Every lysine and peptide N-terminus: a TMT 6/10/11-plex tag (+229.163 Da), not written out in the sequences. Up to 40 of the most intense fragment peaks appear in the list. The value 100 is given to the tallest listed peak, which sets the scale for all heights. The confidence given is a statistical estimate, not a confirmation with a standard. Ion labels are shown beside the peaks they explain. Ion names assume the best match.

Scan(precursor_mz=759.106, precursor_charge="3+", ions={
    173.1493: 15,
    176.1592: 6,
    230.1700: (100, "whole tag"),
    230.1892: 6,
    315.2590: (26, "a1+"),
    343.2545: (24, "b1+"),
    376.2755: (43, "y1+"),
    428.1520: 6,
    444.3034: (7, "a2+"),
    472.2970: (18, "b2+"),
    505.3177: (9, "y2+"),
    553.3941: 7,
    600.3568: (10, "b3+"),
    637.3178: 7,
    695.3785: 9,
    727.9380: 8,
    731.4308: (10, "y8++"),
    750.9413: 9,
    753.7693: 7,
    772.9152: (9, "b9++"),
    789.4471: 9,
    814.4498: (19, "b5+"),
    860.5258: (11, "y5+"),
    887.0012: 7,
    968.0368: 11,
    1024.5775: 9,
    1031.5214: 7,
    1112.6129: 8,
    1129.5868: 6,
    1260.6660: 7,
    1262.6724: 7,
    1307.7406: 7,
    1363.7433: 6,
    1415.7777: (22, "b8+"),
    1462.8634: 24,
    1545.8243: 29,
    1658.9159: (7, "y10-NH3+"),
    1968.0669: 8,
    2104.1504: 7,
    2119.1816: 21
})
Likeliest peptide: IEQVDKEDEIIEK
Chance of being right: 0.99
Modifications: only the fixed ones
Chemical formula: C92[13C]12H174N19[15N]3O33
Calculated monoisotopic mass: 2274.2927 Da
Explained intensity: 55%
Cleavages seen: 8 of 12
Stretches of unproven order: V4-D5, K6-D8

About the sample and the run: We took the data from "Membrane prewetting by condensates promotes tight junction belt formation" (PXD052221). The biological material was derived from Canis lupus familiaris. The sample: strain: MDCK-II. The proteins were cleaved with trypsin. Spectra from Orbitrap Fusion Lumos.